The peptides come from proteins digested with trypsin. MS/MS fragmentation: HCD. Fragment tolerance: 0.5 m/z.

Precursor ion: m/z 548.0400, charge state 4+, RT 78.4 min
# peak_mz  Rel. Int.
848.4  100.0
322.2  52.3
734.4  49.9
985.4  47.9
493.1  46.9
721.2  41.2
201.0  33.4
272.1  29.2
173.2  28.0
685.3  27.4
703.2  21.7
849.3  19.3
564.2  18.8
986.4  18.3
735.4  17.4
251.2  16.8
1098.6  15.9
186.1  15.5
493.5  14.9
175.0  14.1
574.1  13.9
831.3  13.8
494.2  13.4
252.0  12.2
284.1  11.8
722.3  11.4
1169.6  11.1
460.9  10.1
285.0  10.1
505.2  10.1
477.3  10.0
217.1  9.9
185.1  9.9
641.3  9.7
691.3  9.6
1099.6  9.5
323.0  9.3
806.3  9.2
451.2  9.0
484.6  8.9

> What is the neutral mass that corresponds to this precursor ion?
2188.131 Da, calculated as (m/z − 1.00728) × 4.

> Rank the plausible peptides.
TDGKGDFVSLALHNGLLEFR
Confidence: 99%

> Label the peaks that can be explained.
- y1, 175.0
- y2, 322.2
- y3, 451.2
- y8^2, 493.1
- b15^3, 505.2
- y4, 564.2
- b6, 574.1
- y12^2, 685.3
- b7-H2O, 703.2
- b7, 721.2
- b7 isotope, 722.3
- y6, 734.4
- y6 isotope, 735.4
- y7-NH3, 831.3
- y7, 848.4
- y7 isotope, 849.3
- y8, 985.4
- y8 isotope, 986.4
- y9, 1098.6
- y9 isotope, 1099.6
- y10, 1169.6

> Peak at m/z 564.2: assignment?
The annotation at m/z 564.2 is y4, which stands for the last 4 residues (LEFR), charge 1+.